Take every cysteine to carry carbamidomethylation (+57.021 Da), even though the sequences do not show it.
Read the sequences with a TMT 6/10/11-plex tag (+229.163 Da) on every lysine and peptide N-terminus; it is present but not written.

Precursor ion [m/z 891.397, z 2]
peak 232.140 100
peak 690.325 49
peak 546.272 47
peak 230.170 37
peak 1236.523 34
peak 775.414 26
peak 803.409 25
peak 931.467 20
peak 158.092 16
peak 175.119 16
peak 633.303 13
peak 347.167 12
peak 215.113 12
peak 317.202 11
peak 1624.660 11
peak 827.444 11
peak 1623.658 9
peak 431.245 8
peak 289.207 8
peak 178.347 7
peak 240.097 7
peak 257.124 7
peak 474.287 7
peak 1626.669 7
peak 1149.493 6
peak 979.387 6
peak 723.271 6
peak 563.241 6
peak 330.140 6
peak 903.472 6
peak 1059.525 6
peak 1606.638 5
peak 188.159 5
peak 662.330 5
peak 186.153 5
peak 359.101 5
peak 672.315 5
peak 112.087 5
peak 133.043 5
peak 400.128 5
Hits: {"SNDSGIQQCSEDGR": 0.99}
Chemical formula: C65[13C]4H113N22[15N]O30S | Monoisotopic mass: 1780.7849 Da | Explained intensity: 86% | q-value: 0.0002 | Organism: Mus musculus | Order taken from the database: S10-E11
Ions assigned: imm. R-NH3 at 112.087; imm. C(cam) at 133.043; y1-NH3 at 158.092; y1 at 175.119; y2-NH3 at 215.113; tag ion at 230.170; y2 at 232.140; internal QQ at 257.124; a1 at 289.207; b1 at 317.202; y3-NH3 at 330.140; y3 at 347.167; b2 at 431.245; b3 at 546.272; y5 at 563.241; b4 at 633.303; a5 at 662.330; b5-H2O at 672.315; b5 at 690.325; y6 at 723.271; a6 at 775.414; b6 at 803.409; a7 at 903.472; b7 at 931.467; y8 at 979.387; b8 at 1059.525; y10 at 1149.493; y11 at 1236.523

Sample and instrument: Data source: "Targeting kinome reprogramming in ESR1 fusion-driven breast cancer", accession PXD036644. Organisms in this study: Homo sapiens and Mus musculus. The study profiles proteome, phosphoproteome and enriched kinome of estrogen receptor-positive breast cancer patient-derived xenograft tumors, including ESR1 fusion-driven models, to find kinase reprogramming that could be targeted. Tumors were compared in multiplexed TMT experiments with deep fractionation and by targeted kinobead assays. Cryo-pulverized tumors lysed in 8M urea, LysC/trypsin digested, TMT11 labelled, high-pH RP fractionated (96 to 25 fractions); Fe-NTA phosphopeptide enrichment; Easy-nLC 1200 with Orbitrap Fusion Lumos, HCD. Conditions of this sample: material: patient-derived xenograft tumor; clinical group: ER-positive breast cancer; fraction: 04. Cleaved with trypsin. Frag. method: HCD.